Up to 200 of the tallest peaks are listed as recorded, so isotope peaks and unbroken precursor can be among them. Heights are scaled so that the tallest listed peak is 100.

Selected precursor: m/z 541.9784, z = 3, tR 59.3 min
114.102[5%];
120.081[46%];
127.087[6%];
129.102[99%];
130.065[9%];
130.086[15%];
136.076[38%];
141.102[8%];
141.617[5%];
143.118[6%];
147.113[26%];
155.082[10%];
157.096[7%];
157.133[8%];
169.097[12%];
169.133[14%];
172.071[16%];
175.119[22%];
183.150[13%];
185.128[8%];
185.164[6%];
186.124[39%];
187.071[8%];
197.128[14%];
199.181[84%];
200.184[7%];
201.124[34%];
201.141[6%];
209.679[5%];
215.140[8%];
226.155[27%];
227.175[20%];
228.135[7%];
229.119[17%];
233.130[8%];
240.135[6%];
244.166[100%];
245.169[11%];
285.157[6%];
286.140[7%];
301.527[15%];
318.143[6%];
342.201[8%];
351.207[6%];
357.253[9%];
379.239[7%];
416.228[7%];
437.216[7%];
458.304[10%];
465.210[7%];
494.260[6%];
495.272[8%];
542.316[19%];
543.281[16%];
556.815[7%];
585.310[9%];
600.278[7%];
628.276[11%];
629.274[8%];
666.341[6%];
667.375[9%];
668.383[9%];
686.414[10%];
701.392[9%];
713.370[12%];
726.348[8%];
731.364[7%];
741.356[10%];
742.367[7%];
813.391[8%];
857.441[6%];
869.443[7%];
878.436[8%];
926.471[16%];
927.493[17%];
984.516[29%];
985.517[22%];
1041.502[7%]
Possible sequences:
1) LLDLGKGPYFYLPK	99%
PTMs: none
Molecular formula: C81H122N16O19
Theoretical neutral mass: 1622.9072 Da
Error: +3.8 ppm
Backbone bonds with an ion: 10 of 13
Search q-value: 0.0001
Measured neutral mass: 1622.913 Da
Residues the ladder does not order: P8-Y9, F10-Y11
Ions assigned: [(147.113, "y1"), (244.166, "y2"), (357.253, "y3"), (667.375, "y5"), (927.493, "y7"), (984.516, "y8"), (556.815, "y9++"), (585.310, "y10++"), (227.175, "b2"), (342.201, "b3"), (129.102, "y1-H2O"), (130.086, "y1-NH3"), (226.155, "y2-H2O"), (199.181, "a2"), (286.140, "DLG internal"), (318.143, "GPY internal"), (465.210, "GPYF internal"), (120.081, "imm F"), (136.076, "imm Y"), (200.184, "a2 isotope"), (245.169, "y2 isotope"), (985.517, "y8 isotope")]

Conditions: Sample: Streptomyces peucetius subsp. caesius. Proteins were cut into peptides with trypsin. The spectra come from Q Exactive HF, and fragmentation was by HCD.